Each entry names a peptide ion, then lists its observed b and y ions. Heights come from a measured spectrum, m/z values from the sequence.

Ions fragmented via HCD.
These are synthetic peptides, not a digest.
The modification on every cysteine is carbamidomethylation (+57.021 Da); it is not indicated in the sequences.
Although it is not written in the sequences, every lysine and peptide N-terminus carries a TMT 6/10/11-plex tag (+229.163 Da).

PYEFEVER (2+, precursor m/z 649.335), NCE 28
> 175.119	100 y1
> 895.440	55 b5
> 619.329	44 b3
> 403.230	40 y3
> 1123.551	33 b7
> 679.341	30 y5
> 994.508	23 b6
> 766.397	16 b4
> 490.286	11 b2
> 971.447	7 y7
> 304.162	6 y2
> 327.223	2 b1
> 532.273	2 y4

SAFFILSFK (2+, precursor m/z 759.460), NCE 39
> 682.376	100 b4
> 535.308	90 b3
> 610.376	81 y3
> 388.239	79 b2
> 723.460	70 y4
> 795.460	70 b5
> 376.276	67 y1
> 317.202	55 b1
> 523.344	44 y2
> 908.544	34 b6
> 836.544	29 y5
> 983.613	21 y6
> 995.576	15 b7
> 1130.681	9 y7
> 1201.718	6 y8

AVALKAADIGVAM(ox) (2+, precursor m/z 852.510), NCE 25
> 734.469	100 b11^2
> 769.987	95 b12^2
> 599.882	90 b8^2
> 684.934	37 b10^2
> 656.424	32 b9^2
> 237.090	16 y2
> 393.180	12 y4
> 400.276	11 b2
> 1198.756	11 b8
> 506.264	10 y5
> 166.053	9 y1
> 542.368	9 b7^2
> 301.207	8 b1
> 471.313	8 b3
> 941.655	8 b5
> 1311.840	8 b9
> 506.850	5 b6^2
> 584.397	5 b4
> 1467.930	4 b11
> 1012.692	3 b6
> 1304.745	3 y11
> 1403.813	3 y12

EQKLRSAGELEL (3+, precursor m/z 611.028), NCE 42
> 729.427	100 b9^2
> 132.102	43 y1
> 785.969	14 b10^2
> 664.906	13 b8^2
> 359.213	12 b1
> 850.491	11 b11^2
> 422.768	9 b3^2
> 479.310	8 b4^2
> 261.145	4 y2
> 557.361	4 b5^2
> 736.935	3 y11^2
> 600.877	2 b6^2